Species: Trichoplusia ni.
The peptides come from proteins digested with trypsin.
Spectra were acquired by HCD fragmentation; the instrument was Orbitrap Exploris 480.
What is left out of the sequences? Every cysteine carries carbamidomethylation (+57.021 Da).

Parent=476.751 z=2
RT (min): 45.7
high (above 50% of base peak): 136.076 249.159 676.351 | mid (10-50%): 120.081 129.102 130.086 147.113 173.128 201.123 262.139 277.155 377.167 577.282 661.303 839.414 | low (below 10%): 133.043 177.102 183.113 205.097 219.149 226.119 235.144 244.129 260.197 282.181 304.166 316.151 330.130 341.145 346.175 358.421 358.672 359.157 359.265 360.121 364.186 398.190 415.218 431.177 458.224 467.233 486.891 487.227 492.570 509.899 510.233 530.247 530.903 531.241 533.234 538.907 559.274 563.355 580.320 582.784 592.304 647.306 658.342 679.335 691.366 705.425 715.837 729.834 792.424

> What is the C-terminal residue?
Lysine, K.

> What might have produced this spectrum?
LYVTVDDK
Confidence: 99%
Other candidates: n/a

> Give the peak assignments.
{"147.113": "y1+", "262.139": "y2+", "377.167": "y3+", "577.282": "y5+", "676.351": "y6+", "839.414": "y7+", "277.155": "b2+", "691.366": "b6+", "129.102": "y1-H2O+", "130.086": "y1-NH3+", "244.129": "y2-H2O+", "359.157": "y3-H2O+", "458.224": "y4-H2O+", "559.274": "y5-H2O+", "658.342": "y6-H2O+", "249.159": "a2+", "173.128": "int VT-CO", "183.113": "int VT-H2O", "201.123": "int VT", "316.151": "int TVD", "330.130": "int VDD", "346.175": "int YVT-H2O", "364.186": "int YVT", "415.218": "int VTVD", "431.177": "int TVDD", "136.076": "Y immonium"}

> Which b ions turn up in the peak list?
b2 and b6.